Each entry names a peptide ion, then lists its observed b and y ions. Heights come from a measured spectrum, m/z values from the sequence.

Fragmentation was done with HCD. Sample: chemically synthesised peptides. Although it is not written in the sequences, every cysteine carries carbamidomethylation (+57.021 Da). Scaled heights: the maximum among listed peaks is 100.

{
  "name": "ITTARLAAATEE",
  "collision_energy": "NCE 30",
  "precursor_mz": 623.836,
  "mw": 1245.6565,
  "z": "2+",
  "peak_mz": [148.060, 215.139, 277.103, 378.151, 399.745, 435.264, 449.188, 485.788, 520.225, 543.325, 567.293, 656.409, 727.446, 798.483, 860.447, 869.520, 931.484, 970.568, 1032.532, 1099.611],
  "RelativeIntensity": [47, 30, 31, 33, 6, 7, 9, 6, 6, 10, 10, 5, 38, 56, 7, 100, 5, 68, 38, 36],
  "annotation": ["y1", "b2", "y2", "y3", "b8(2+)", "b9(2+)", "y4", "b10(2+)", "y5", "b5", "y11(2+)", "b6", "b7", "b8", "y8", "b9", "y9", "b10", "y10", "b11"]
}

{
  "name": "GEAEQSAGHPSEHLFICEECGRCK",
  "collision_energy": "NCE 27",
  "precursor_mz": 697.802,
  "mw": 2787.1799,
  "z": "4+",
  "peak_mz": [147.113, 187.071, 258.108, 387.151, 536.908, 564.266, 641.283, 679.786, 686.970, 705.977, 729.656, 736.328, 758.667, 801.353, 844.367, 868.046, 961.421, 1029.951, 1058.462, 1098.412, 1137.496, 1211.497],
  "RelativeIntensity": [8, 66, 34, 13, 5, 5, 26, 16, 6, 11, 24, 12, 80, 40, 47, 100, 71, 7, 11, 11, 9, 8],
  "annotation": ["y1", "b2", "b3", "b4", "y12(3+)", "b16(3+)", "y15(3+)", "y10(2+)", "y16(3+)", "y17(3+)", "y18(3+)", "y11(2+)", "y19(3+)", "y20(3+)", "y21(3+)", "y22(3+)", "y15(2+)", "y16(2+)", "y17(2+)", "y8", "y19(2+)", "y9"]
}

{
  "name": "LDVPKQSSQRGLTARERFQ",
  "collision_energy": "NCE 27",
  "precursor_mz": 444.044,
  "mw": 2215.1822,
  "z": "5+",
  "peak_mz": [147.076, 229.118, 483.595, 512.606, 539.294, 555.292, 597.991, 630.342],
  "RelativeIntensity": [4, 8, 2, 15, 1, 36, 24, 100],
  "annotation": ["y1", "b2", "y12(3+)", "y13(3+)", "y9(2+)", "y14(3+)", "y15(3+)", "y16(3+)"]
}